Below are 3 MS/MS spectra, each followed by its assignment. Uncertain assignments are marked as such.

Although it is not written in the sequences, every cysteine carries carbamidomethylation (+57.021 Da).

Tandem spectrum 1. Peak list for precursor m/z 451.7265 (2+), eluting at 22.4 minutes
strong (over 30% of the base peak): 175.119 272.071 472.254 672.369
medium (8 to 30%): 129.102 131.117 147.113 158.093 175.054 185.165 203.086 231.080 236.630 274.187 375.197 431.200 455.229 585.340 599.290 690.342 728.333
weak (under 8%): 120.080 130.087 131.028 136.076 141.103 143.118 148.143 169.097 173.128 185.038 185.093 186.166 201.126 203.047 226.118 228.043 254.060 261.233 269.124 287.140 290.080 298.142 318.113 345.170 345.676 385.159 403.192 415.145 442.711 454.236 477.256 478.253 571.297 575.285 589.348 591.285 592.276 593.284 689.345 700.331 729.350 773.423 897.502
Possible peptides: {"M(+15.99)T(-18.01)SLPAER": "strong"}
Ions assigned:
- int(PA-CO), 141.103
- y(1)-NH3, 158.093
- int(PA), 169.097
- int(SL-CO), 173.128
- y(1), 175.119
- int(SL), 201.126
- a(2), 203.086
- b(2), 231.080
- y(4)^2, 236.630
- y(2)-NH3, 287.140
- int(PAE), 298.142
- b(3), 318.113
- y(3), 375.197
- b(4), 431.200
- precursor-H2O^2, 442.711
- y(4)-H2O, 454.236
- y(4)-NH3, 455.229
- y(4), 472.254
- a(6), 571.297
- y(5), 585.340
- b(6), 599.290
- y(6), 672.369
- a(7), 700.331
- b(7), 728.333

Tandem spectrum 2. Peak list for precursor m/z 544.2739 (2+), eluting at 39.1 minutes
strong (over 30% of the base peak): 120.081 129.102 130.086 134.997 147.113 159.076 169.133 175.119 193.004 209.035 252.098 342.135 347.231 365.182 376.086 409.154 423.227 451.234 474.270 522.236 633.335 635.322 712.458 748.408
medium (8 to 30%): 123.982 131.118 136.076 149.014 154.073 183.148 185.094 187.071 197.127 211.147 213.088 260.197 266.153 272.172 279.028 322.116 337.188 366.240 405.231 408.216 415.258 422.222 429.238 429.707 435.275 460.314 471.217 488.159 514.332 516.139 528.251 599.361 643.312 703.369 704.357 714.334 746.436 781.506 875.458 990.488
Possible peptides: {"PDEIIDMVR": "moderate"}
Ions assigned:
- y(1), 175.119
- a(2), 185.094
- b(2), 213.088
- b(3), 342.135
- y(3), 405.231
- y(7)-H2O^2, 429.238
- y(5), 633.335
- y(6), 746.436
- y(7), 875.458
- y(8), 990.488

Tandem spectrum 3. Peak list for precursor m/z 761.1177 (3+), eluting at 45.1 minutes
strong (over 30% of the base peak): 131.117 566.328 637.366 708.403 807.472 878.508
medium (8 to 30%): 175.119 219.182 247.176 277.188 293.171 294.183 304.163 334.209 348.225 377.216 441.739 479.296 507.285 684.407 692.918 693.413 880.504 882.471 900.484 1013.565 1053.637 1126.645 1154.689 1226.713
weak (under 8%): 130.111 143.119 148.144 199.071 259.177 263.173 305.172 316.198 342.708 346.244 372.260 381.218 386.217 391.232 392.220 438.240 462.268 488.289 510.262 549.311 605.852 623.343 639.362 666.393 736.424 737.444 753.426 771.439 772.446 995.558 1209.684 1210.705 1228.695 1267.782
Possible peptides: {"LTKNLQNIKTILSQVNPDLK as its M+1 isotope": "weak"}
Ions assigned:
- y(8)-H2O^2, 441.739
- y(9)^2, 507.285
- y(8)-H2O, 882.471
- y(8), 900.484
- y(9)-H2O, 995.558
- y(9), 1013.565
- b(9), 1053.637
- y(10), 1126.645
- b(10), 1154.689
- y(11)-H2O, 1209.684
- b(11), 1267.782

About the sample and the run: Organism(s): Mus musculus. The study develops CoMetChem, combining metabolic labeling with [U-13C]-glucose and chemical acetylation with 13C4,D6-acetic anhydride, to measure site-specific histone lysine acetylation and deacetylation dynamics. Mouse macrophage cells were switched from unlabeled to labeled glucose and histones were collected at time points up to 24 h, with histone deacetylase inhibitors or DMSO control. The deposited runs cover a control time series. Proteins were subjected to digestion with trypsin. Frag. method: HCD.